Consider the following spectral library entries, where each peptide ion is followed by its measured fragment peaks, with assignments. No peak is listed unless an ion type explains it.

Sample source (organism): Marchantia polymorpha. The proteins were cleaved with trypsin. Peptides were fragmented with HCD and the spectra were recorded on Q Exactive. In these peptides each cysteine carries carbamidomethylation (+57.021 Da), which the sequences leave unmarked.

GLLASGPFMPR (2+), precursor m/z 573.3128
104.053	9	immonium M
120.081	100	immonium F
143.118	40	a_2
171.113	38	b_2
175.120	18	y_1
272.173	18	y_2
284.198	37	b_3
647.333	28	y_5
704.348	25	y_6
791.391	60	y_7
862.427	52	y_8
975.506	13	y_9
Estimated probability: 0.99

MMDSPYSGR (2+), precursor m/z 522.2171
104.053	88	immonium M
136.076	12	immonium Y
175.119	17	y_1
235.093	81	a_2
263.088	25	b_2
290.150	59	y_5^2+
334.108	8	internal MDS
378.117	12	b_3
482.240	7	y_4
579.290	62	y_5
666.321	73	y_6
781.348	100	y_7
912.389	34	y_8
Estimated probability: 0.99

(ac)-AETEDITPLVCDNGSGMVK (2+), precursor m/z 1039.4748
102.056	15	immonium E
114.055	15	b_1
129.103	24	y_1-18
130.086	8	y_1-17
147.113	13	y_1
183.150	8	internal PL-28
203.104	10	internal ET-28
211.145	9	internal PL
213.087	22	internal ET-18
215.140	15	internal IT
229.156	16	y_2-17
231.099	9	internal ET
243.098	30	b_2
246.182	9	y_2
316.152	9	a_3
326.136	42	b_3-18
330.167	20	internal DIT
344.146	60	b_3
346.125	80	internal TED
455.178	59	b_4-18
459.208	13	internal TEDI
473.188	33	b_4
475.168	46	internal ETED
570.206	41	b_5-18
578.297	14	y_6
588.216	75	b_5
638.807	12	y_12^2+
689.321	17	y_13^2+
692.344	25	y_7
701.298	16	b_6
784.335	12	b_7-18
802.346	41	b_7
807.363	14	y_8
967.397	48	y_9
1066.453	19	y_10
1259.572	8	y_12-17
1276.608	100	y_12
1377.657	42	y_13
Estimated probability: 0.99

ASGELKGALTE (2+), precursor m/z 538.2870
102.056	32	immonium E
130.051	29	y_1-18
131.082	47	a_2
141.067	10	b_2-18
148.061	100	y_1
159.077	55	b_2
198.088	15	b_3-18
231.097	18	y_2-18
249.106	70	y_2
274.105	9	internal SGE
345.141	12	b_4
370.247	15	internal LKGA
458.228	11	b_5
618.344	14	y_6
714.381	16	b_8
731.432	17	y_7
827.466	27	b_9
917.495	19	y_9
Estimated probability: 0.99

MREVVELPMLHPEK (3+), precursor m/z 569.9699
102.055	19	immonium E
110.072	20	immonium H
129.103	18	y_1-18
130.087	4	y_1-17
147.113	8	y_1
342.203	57	internal VEL
372.690	7	b_6^2+
373.209	32	y_3
382.189	6	internal MLH
426.227	51	y_7^2+
429.229	4	b_7^2+
479.244	23	internal PMLH
492.256	8	y_4-18
510.270	11	y_4
516.260	15	b_4
615.330	18	b_5
623.352	14	y_5
705.337	6	internal PMLHPE
716.376	9	a_6
744.371	100	b_6
754.392	15	y_6
829.461	10	a_7
851.445	56	y_7
857.456	30	b_7
Estimated probability: 0.99

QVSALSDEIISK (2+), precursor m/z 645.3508
101.071	14	a_1
129.103	17	y_1-18
130.087	6	y_1-17
131.082	7	internal SA-28
147.113	12	y_1
157.134	9	internal AL-28
159.076	8	internal SA
173.129	7	internal LS-28
183.113	52	internal LS-18
185.129	9	internal AL
187.109	5	internal VS
200.140	100	a_2
201.124	9	internal LS
210.124	23	b_2-18
211.108	15	b_2-17
216.135	8	y_2-18
228.135	34	b_2
234.145	46	y_2
297.156	12	b_3-18
298.140	25	b_3-17
315.168	6	b_3
332.109	12	internal SDE
347.230	30	y_3
368.193	11	b_4-18
369.177	29	b_4-17
445.194	21	internal LSDE
460.312	11	y_4
481.276	5	b_5-18
482.260	6	b_5-17
589.357	13	y_5
636.347	48	p-18^2+
704.379	13	y_6
791.415	61	y_7
812.380	11	b_8-18
904.500	26	y_8
925.469	12	b_9-18
975.532	11	y_9
1038.556	7	b_10-18
1062.571	52	y_10
Estimated probability: 0.99